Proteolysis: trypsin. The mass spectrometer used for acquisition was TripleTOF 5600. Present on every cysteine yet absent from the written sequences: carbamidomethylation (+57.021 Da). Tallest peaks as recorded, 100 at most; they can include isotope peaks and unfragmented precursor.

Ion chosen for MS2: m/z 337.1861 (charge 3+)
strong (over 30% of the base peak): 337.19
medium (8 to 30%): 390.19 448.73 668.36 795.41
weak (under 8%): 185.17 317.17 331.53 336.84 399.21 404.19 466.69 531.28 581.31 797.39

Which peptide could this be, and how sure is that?
LVEHDQLR
Est. probability: 99%

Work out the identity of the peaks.
531.28 y4 | 668.36 y5 | 797.39 y6 | 448.73 y7^2+ | 390.19 y6-H2O^2+ | 337.19 p^3+

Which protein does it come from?
Antigen peptide transporter 2 (Tap2, P36371), residues 679 to 686.

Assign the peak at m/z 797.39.
The ion at m/z 797.39 is y6, corresponding to the last 6 residues (EHDQLR), charge 1+.

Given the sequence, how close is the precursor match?
The expected m/z is 337.1857, making the error +1.2 ppm.